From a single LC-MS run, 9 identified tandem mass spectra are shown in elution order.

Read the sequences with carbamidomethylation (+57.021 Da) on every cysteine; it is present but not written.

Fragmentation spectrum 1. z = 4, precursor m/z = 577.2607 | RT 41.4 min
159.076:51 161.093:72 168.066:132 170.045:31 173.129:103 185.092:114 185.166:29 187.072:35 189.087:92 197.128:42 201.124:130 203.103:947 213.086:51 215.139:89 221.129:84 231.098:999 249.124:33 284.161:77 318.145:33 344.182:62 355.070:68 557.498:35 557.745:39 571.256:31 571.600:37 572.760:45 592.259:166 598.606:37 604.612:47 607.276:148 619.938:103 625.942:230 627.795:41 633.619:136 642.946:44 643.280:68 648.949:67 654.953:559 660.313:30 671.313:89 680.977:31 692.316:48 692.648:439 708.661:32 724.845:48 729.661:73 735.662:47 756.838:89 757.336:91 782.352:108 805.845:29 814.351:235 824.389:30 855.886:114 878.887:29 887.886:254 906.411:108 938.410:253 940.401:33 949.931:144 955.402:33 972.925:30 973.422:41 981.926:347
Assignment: TEISTFDEESRM(+15.99)EKPSM(+15.99)EK - very strong, 99%
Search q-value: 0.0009
Precursor neutral mass: 2305.014 Da
Labelled peaks:
161.093	internal ST-28
173.129	internal IS-28
185.092	internal PS
189.087	internal ST
201.124	internal IS
203.103	a2
213.086	b2-18
221.129	internal TF-28
231.098	b2
249.124	internal TF
344.182	b3
572.760	precursor-18(4+)
592.259	y14(3+)
607.276	y5
625.942	y15(3+)
627.795	y10(2+)
654.953	y16(3+)
660.313	y11-64(2+)
692.316	y11(2+)
692.648	y17(3+)
735.662	y18(3+)
756.838	y12(2+)
757.336	y12(2+) iso1
782.352	y13-64(2+)
805.845	y13-17(2+)
814.351	y13(2+)
855.886	y14-64(2+)
878.887	y14-18(2+)
887.886	y14(2+)
906.411	y15-64(2+)
938.410	y15(2+)
949.931	y16-64(2+)
972.925	y16-18(2+)
973.422	y16-18(2+) iso1
981.926	y16(2+)

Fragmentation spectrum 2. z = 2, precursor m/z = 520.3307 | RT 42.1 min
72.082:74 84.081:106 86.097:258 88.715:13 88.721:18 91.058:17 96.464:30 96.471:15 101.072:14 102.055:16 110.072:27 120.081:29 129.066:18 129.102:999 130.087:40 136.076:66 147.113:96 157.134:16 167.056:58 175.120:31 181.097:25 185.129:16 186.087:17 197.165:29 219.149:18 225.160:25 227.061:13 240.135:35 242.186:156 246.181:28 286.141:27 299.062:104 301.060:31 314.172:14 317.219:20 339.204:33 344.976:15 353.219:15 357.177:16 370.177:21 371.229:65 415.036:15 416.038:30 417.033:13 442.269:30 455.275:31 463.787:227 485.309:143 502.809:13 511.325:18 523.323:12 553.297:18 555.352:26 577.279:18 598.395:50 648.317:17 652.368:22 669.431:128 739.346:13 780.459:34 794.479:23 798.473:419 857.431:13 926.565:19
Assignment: LKEALPAAVK - very strong, 99%
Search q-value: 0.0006
Precursor neutral mass: 1038.647 Da
Labelled peaks:
72.082	imm(V)
84.081	imm(K-17)
86.097	imm(L/I)
102.055	imm(E)
129.102	y1-18
130.087	y1-17
147.113	y1
157.134	internal AL-28
185.129	internal AL
225.160	b2-17
240.135	internal PAA
242.186	b2
246.181	y2
314.172	internal EAL
317.219	y3
339.204	internal PAAV
353.219	b3-18
371.229	b3
442.269	b4
455.275	y9-17(2+)
463.787	y9(2+)
485.309	y5
511.325	precursor-18(2+)
555.352	b5
598.395	y6
669.431	y7
780.459	y8-18
794.479	b8
798.473	y8
926.565	y9

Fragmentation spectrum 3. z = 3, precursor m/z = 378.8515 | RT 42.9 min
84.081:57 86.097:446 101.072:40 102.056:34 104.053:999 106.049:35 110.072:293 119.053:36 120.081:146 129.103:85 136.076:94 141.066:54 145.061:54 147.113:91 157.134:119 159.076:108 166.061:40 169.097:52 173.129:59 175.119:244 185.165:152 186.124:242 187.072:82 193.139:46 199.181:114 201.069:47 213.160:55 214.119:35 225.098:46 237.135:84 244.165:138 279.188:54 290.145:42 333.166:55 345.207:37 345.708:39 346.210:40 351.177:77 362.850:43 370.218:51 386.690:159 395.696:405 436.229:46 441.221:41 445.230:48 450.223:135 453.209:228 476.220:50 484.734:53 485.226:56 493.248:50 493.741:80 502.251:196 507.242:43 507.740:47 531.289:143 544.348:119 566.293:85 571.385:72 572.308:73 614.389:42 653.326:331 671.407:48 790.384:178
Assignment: MNVHSIYDR - very strong, 99%
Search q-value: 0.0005
Precursor neutral mass: 1133.533 Da
Labelled peaks:
86.097	imm(L/I)
104.053	imm(M)
110.072	imm(H)
136.076	imm(Y)
175.119	y1
186.124	internal NV-28
214.119	internal NV
225.098	internal HS
237.135	internal VH
290.145	y2
351.177	internal NVH
386.690	y6-18(2+)
395.696	y6(2+)
436.229	y7-18(2+)
445.230	y7(2+)
453.209	y3
493.248	y8-18(2+)
493.741	y8-17(2+)
502.251	y8(2+)
566.293	y4
653.326	y5
790.384	y6

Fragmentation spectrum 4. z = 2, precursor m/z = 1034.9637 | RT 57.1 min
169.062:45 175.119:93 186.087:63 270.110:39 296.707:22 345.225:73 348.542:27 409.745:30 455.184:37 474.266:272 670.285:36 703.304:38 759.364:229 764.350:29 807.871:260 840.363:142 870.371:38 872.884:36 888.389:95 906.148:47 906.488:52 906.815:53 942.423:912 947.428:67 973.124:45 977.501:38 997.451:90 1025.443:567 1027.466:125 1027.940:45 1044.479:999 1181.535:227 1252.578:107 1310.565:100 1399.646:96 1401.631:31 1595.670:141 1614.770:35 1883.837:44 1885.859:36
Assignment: GQPGDSGAFAHPGMP(+15.99)GDEGLR - strong, 90%; else GQPGDSGAFAHPGM(+15.99)PGDEGLR - very weak, 5%
The peaks do not settle the modification site.
Precursor neutral mass: 2067.913 Da
Labelled peaks, taking the likeliest candidate:
169.062	b2-17
175.119	y1
186.087	b2
270.110	internal PGD
345.225	y3
455.184	b5
474.266	y4
670.285	b8
703.304	b15-18(2+)
759.364	y7
764.350	y15(2+)
807.871	y16(2+)
870.371	b10-18
888.389	b10
942.423	y19(2+)
947.428	y9
997.451	y20-18(2+)
1025.443	b11
1044.479	y10
1181.535	y11
1252.578	y12
1310.565	b14
1399.646	y13
1595.670	b17
1883.837	y19

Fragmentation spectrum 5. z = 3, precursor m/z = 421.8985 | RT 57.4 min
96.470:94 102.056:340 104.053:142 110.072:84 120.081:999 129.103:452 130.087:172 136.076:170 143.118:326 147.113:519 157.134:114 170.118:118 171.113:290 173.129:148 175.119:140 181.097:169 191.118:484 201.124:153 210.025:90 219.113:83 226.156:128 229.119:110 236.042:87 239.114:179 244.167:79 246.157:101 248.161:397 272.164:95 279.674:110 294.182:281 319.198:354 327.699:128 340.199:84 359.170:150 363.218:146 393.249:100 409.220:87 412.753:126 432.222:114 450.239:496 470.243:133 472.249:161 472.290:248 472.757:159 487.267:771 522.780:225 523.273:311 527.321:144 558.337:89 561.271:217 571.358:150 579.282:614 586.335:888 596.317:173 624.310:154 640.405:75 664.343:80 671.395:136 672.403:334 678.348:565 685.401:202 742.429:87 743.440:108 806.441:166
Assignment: KPNFVVEMATK - very strong, 99%
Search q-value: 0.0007
Precursor neutral mass: 1262.674 Da
Labelled peaks:
102.056	imm(E)
104.053	imm(M)
120.081	imm(F)
129.103	y1-18
130.087	y1-17
147.113	y1
201.124	internal VE-28
226.156	b2
229.119	internal VE
248.161	y2
319.198	y3
340.199	b3
359.170	internal PNF
450.239	y4
470.243	b4-17
487.267	b4
558.337	a5
561.271	y5-18
579.282	y5
586.335	b5
678.348	y6
685.401	b6

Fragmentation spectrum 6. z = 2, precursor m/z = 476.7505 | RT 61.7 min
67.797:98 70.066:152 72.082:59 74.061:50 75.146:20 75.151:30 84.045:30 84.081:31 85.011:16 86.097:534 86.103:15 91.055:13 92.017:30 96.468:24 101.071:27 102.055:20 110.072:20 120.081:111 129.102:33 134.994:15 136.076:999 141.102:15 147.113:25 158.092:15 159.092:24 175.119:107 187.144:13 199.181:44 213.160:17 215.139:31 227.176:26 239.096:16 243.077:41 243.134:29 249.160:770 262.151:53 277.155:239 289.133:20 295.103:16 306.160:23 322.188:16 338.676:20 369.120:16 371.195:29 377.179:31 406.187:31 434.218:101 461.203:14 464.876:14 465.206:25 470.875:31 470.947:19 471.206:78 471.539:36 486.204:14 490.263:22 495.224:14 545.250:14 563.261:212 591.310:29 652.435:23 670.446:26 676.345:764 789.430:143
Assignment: YLLEQMR - very strong, 99%
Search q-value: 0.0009
Precursor neutral mass: 951.486 Da
Labelled peaks:
84.045	imm(E-18)
86.097	imm(L/I)
101.071	imm(Q)
102.055	imm(E)
136.076	imm(Y)
158.092	y1-17
175.119	y1
199.181	internal LL-28
215.139	internal LE-28
227.176	internal LL
243.134	internal LE
249.160	a2
277.155	b2
289.133	y2-17
306.160	y2
338.676	y5(2+)
371.195	internal LEQ
434.218	y3
545.250	y4-18
563.261	y4
676.345	y5
789.430	y6

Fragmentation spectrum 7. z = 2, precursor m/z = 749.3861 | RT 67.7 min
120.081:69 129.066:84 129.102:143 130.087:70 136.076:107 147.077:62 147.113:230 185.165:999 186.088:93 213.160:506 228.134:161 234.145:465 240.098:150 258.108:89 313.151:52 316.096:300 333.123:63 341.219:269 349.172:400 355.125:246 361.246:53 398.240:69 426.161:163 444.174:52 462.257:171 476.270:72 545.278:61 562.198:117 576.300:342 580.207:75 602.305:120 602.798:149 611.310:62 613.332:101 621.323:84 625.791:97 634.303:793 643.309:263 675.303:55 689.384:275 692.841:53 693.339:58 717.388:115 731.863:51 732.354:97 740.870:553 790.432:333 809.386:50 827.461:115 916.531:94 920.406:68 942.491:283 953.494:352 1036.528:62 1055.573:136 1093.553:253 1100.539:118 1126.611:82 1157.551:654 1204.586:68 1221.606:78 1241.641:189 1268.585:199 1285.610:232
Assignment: LVQGM(+15.99)YTLNIDSK - very strong, 99%
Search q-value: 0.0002
Precursor neutral mass: 1496.758 Da
Labelled peaks:
129.102	y1-18
130.087	y1-17
136.076	imm(Y)
147.113	y1
185.165	a2
186.088	internal QG
213.160	b2
228.134	internal VQ
234.145	y2
333.123	internal QGM(+15.99)
341.219	b3
349.172	y3
398.240	b4
462.257	y4
545.278	b5
576.300	y5
611.310	y11-64(2+)
634.303	y11-18(2+)
643.309	y11(2+)
689.384	y6
692.841	y12(2+)
693.339	y12(2+) iso1
717.388	precursor-64(2+)
740.870	precursor-17(2+)
790.432	y7
809.386	b7
953.494	y8
1036.528	y9-64
1093.553	y10-64
1100.539	y9
1157.551	y10
1221.606	y11-64
1268.585	y11-17
1285.610	y11

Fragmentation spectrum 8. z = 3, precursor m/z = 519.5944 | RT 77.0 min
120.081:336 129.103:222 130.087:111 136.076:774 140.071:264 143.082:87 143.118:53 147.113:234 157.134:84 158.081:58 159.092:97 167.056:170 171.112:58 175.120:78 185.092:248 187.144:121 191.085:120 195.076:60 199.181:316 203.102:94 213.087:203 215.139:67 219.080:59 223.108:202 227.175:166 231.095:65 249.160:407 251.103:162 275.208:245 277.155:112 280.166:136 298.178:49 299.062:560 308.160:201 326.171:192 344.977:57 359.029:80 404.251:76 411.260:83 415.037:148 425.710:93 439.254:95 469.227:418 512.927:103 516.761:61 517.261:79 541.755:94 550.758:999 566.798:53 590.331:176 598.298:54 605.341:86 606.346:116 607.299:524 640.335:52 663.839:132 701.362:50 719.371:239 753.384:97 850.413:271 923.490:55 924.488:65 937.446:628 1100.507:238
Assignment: ETLLYSMEWEKK - very strong, 99%
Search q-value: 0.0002
Precursor neutral mass: 1555.761 Da
Labelled peaks:
129.103	y1-18
130.087	y1-17
136.076	imm(Y)
147.113	y1
159.092	imm(W)
187.144	internal TL-28
191.085	internal SM-28
199.181	internal LL-28
203.102	a2
213.087	b2-18
215.139	internal TL
219.080	internal SM
223.108	internal YS-28
227.175	internal LL
231.095	b2
249.160	internal LY-28
251.103	internal YS
275.208	y2
277.155	internal LY
326.171	b3-18
404.251	y3
425.710	y6(2+)
439.254	b4-18
469.227	y7(2+)
541.755	y8-18(2+)
550.758	y8(2+)
590.331	y4
598.298	y9-18(2+)
607.299	y9(2+)
663.839	y10(2+)
701.362	y5-18
719.371	y5
850.413	y6
937.446	y7
1100.507	y8

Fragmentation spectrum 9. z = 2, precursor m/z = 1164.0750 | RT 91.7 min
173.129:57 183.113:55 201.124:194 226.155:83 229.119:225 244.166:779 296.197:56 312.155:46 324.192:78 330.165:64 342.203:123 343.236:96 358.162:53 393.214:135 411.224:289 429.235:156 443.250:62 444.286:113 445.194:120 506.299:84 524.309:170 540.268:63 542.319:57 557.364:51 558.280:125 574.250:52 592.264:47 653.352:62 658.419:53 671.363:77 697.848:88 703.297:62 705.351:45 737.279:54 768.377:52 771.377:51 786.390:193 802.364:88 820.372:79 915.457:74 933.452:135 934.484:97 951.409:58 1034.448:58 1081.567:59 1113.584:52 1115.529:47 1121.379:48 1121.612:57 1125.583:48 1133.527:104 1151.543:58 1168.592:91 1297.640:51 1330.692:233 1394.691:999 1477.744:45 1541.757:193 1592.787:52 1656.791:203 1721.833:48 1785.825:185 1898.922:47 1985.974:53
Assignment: EVLSLEDFPESFM(+15.99)ETITVPK - very strong, 99%
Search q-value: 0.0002
Precursor neutral mass: 2326.135 Da
Labelled peaks:
201.124	a2
226.155	y2-18
229.119	b2
244.166	y2
312.155	internal SLE-18
324.192	b3-18
330.165	internal SLE
342.203	b3
343.236	y3
358.162	internal LED
411.224	b4-18
429.235	b4
443.250	internal LSLE
444.286	y4
445.194	internal SLED
524.309	b5-18
542.319	b5
557.364	y5
653.352	b6-18
658.419	y6
671.363	b6
697.848	y12(2+)
737.279	internal PESFM(+15.99)E
768.377	b7-18
771.377	y13(2+)
786.390	b7
820.372	y14-17(2+)
915.457	b8-18
933.452	b8
934.484	y8
1081.567	y9
1168.592	y10
1297.640	y11
1330.692	y12-64
1394.691	y12
1541.757	y13
1592.787	y14-64
1656.791	y14
1721.833	y15-64
1785.825	y15
1898.922	y16

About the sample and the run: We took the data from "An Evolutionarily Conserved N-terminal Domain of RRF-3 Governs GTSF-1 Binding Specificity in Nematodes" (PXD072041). Species in the dataset: Caenorhabditis briggsae and Pristionchus pacificus. The enzyme used for digestion was trypsin. Instrument: Q Exactive Plus, HCD.